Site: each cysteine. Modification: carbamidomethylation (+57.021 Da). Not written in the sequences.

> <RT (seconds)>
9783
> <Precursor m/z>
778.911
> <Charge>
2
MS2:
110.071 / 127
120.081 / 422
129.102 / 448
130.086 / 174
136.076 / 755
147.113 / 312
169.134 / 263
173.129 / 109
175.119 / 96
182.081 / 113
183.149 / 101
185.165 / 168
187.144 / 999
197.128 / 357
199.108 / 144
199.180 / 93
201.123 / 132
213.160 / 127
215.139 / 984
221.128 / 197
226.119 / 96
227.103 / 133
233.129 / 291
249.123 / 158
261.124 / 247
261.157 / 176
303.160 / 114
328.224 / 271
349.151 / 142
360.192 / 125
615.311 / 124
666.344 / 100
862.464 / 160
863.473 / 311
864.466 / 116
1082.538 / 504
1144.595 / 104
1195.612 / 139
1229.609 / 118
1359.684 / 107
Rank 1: TLLFPTATDTSYVK, probability 0.90
Molecular formula: C72H113N15O23
Calculated monoisotopic mass: 1555.8134 Da
Bonds covered: 4 of 13
Protein match: Pentraxin family member (crp2, A0A8M2BA52)
Location: 24-37
Taxon: Danio rerio
Residues whose order the peaks leave open: T1-L2, P5-V13
Annotation:
120.081	immonium F
129.102	y1-H2O
130.086	y1-NH3
136.076	immonium Y
147.113	y1
187.144	a2
197.128	b2-H2O
199.108	int PT
215.139	b2
328.224	b3
615.311	y11 2+
1082.538	y10
1229.609	y11

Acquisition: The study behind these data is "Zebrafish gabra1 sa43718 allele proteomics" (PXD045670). organism=Danio rerio. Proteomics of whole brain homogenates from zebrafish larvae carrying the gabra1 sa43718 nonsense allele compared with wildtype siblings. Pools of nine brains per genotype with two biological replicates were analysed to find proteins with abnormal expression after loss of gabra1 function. Digestion enzyme: trypsin. The data come from Q Exactive.